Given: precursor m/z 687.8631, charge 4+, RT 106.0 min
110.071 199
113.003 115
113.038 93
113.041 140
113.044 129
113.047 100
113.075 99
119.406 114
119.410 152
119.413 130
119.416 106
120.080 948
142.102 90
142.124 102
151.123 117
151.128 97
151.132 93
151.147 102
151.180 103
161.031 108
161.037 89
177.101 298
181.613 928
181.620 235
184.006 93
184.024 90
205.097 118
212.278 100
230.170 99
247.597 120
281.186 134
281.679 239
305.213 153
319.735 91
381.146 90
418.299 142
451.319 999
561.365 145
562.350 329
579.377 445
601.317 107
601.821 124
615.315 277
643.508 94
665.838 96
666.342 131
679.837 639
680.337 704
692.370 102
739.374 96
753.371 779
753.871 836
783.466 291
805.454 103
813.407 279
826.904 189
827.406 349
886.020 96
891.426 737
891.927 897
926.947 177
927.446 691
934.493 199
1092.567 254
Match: [TMTpro]-INC[Carbamidomethyl]LEGTHEFFEAIGFQK[TMTpro] [0.99]
Error: -0.2 ppm; Matched intensity: 65%; Bonds covered: 14 of 17; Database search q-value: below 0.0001; Organism: Homo sapiens; Observed mass: 2747.423 Da; Residues the ladder does not order: N2-C3, G6-T7, G15-F16
Ions assigned: y(1) (451.32); y(2) (579.38); y(4) (783.47); b(1) (418.30); b(3) (692.37); b(4) (805.45); b(5) (934.49); b(7) (1092.57); b(8) 2+ (615.32); b(9) 2+ (679.84); b(10) 2+ (753.37); b(11) 2+ (826.90); b(12) 2+ (891.43); b(13) 2+ (926.95); y(2)-H2O (561.37); y(2)-NH3 (562.35); y(2)-NH3 2+ (281.68); GF-CO internal (177.10); GF internal (205.10); immonium H (110.07); immonium F (120.08); tag ion (305.21); b(9) 2+ 13C (680.34); b(10) 2+ 13C (753.87); b(11) 2+ 13C (827.41); b(12) 2+ 13C (891.93)

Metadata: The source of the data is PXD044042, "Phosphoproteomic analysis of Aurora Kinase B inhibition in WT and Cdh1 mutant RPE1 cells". The sample material stems from Homo sapiens. Sample conditions: strain: RPE1; material: cells; tmt mix: wild type and Cdh1 mutant, barasertib and untreated. Digestion of the proteins employed trypsin. Spectra were acquired by HCD fragmentation; the instrument was Orbitrap Eclipse.